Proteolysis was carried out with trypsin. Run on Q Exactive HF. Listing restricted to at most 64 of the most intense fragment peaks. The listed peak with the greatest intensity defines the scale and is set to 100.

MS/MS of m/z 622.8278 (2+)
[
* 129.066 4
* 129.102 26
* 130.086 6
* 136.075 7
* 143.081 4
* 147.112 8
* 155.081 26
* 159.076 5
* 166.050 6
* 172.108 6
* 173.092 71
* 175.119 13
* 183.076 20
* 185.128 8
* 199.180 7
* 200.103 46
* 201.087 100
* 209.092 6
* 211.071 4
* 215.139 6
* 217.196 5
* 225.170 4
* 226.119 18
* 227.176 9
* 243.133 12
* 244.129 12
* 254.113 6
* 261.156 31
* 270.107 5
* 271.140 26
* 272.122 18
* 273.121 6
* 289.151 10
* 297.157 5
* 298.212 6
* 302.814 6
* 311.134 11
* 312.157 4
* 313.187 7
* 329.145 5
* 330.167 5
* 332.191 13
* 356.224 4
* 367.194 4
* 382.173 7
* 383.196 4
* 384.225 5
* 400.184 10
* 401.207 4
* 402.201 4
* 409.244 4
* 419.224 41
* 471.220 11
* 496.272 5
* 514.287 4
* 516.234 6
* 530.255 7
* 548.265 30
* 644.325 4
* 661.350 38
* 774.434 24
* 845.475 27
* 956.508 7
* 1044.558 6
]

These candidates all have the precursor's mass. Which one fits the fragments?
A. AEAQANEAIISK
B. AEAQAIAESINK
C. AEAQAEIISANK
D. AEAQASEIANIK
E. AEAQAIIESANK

Answer: E
Matching the b and y ions to the spectrum gives 8 for A, 10 for B, 11 for C, 8 for D and 13 for E.

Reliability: secure, 99%
Matched peaks: y1-H2O = 129.102, y1-NH3 = 130.086, y1 = 147.112, internal-SA = 159.076, internal-AQ-CO = 172.108, a2 = 173.092, b2-H2O = 183.076, internal-AI = 185.128, internal-II-CO = 199.180, internal-AQ = 200.103, b2 = 201.087, internal-IE-CO = 215.139, internal-II = 227.176, internal-IE = 243.133, a3 = 244.129, b3-H2O = 254.113, y2 = 261.156, internal-AQA = 271.140, b3 = 272.122, internal-SAN = 273.121, internal-AII = 298.212, internal-EAQ-H2O = 311.134, internal-IES-H2O = 312.157, internal-QAI = 313.187, internal-EAQ = 329.145, internal-IES = 330.167, y3 = 332.191, b4-H2O = 382.173, internal-AQAI = 384.225, b4 = 400.184, y4-NH3 = 402.201, y4 = 419.224, b5 = 471.220, y5-H2O = 530.255, y5 = 548.265, y6-NH3 = 644.325, y6 = 661.350, y7 = 774.434, y8 = 845.475, y9-NH3 = 956.508, y10 = 1044.558